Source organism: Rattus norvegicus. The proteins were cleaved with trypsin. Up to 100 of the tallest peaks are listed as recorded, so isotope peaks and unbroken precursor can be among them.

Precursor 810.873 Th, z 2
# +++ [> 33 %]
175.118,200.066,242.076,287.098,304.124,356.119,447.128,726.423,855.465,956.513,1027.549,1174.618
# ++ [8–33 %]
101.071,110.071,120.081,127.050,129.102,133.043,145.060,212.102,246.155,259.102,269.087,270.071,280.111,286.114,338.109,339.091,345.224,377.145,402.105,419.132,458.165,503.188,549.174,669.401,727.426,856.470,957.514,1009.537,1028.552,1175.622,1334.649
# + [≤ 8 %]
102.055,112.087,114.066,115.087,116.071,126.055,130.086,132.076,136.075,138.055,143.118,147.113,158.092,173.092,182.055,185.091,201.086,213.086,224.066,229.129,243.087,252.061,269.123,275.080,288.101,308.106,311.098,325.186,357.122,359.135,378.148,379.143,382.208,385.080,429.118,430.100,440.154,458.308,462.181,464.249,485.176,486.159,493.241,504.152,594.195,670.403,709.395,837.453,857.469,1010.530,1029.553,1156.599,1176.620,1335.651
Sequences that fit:
  (cam)-DNC(cam)FATEGPNLVAR	tentative, 40%
  D(cam)NC(cam)FATEGPNLVAR	speculative, 30%
Annotation, assuming the first: 102.055 -> imm(E), 112.087 -> imm(R-NH3), 120.081 -> imm(F), 133.043 -> imm(C(cam)), 145.060 -> a_1+, 158.092 -> y_1-NH3+, 173.092 -> AT internal, 175.118 -> y_1+, 212.102 -> PN internal, 229.129 -> y_2-NH3+, 246.155 -> y_2+, 259.102 -> a_2+, 269.087 -> b_2-H2O+, 269.123 -> GPN internal, 270.071 -> b_2-NH3+, 275.080 -> NC(cam) internal, 280.111 -> C(cam)F-CO internal, 287.098 -> b_2+, 288.101 -> b_2+ 13C, 308.106 -> C(cam)F internal, 325.186 -> PNL internal, 345.224 -> y_3+, 379.143 -> C(cam)FA internal, 382.208 -> GPNL internal, 419.132 -> a_3+, 429.118 -> b_3-H2O+, 430.100 -> b_3-NH3+, 447.128 -> b_3+, 458.308 -> y_4+, 594.195 -> b_4+, 669.401 -> y_6+, 670.403 -> y_6+ 13C, 709.395 -> y_7-NH3+, 726.423 -> y_7+, 727.426 -> y_7+ 13C, 837.453 -> y_8-H2O+, 855.465 -> y_8+, 856.470 -> y_8+ 13C, 857.469 -> y_8+ 13C2, 956.513 -> y_9+, 957.514 -> y_9+ 13C, 1009.537 -> y_10-H2O+, 1027.549 -> y_10+, 1028.552 -> y_10+ 13C, 1029.553 -> y_10+ 13C2, 1156.599 -> y_11-H2O+, 1174.618 -> y_11+, 1175.622 -> y_11+ 13C, 1176.620 -> y_11+ 13C2, 1334.649 -> y_12+, 1335.651 -> y_12+ 13C